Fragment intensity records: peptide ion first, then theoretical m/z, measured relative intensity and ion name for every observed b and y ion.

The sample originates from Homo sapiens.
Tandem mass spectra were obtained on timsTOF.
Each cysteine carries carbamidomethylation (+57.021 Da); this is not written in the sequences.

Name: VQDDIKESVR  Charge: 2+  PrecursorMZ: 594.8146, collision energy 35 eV
458.188/53 b4, 490.262/69 y4, 618.357/82 y5, 731.441/39 y6, 846.468/95 y7, 961.495/100 y8, 1089.553/31 y9

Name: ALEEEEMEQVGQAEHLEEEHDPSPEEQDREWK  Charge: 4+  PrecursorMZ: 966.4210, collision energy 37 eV
314.171/100 b3, 443.214/50 b4, 832.339/80 b7, 1020.432/94 y16^2

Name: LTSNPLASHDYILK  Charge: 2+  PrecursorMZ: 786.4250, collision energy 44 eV
215.139/69 b2, 416.214/34 b4, 513.267/41 b5, 536.344/100 y4, 626.351/14 b6, 651.371/41 y5, 697.388/46 b7, 784.420/48 b8
788.430/52 y6, 875.462/43 y7, 946.499/39 y8, 1059.583/41 y9, 1156.636/63 y10, 1270.679/32 y11, 1312.653/39 b12

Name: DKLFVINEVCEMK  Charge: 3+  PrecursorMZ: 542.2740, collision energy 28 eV
244.129/36 b2, 278.153/51 y2, 357.213/40 b3, 407.196/34 y3, 504.282/48 b4, 567.227/75 y4, 603.350/100 b5, 666.295/45 y5
716.434/35 b6, 739.855/49 b12^2, 795.338/31 y6, 830.477/67 b7, 909.380/47 y7, 959.520/64 b8

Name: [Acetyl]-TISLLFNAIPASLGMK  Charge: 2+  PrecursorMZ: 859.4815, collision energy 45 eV
344.182/100 b3, 457.266/79 b4, 570.350/22 b5, 1148.613/44 y11, 1261.697/37 y12, 1374.781/9 y13

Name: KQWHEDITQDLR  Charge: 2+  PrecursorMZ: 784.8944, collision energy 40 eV
288.203/100 y2, 580.299/82 b4, 632.336/80 y5, 745.420/61 y6, 824.369/43 b6, 860.447/49 y7, 989.490/64 y8, 1281.586/26 b10

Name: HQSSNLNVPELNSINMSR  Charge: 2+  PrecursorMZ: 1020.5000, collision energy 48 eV
393.191/54 y3, 507.234/58 y4, 667.316/48 b6, 707.350/13 y6, 781.359/100 b7, 821.393/75 y7, 880.427/83 b8, 1160.573/56 y10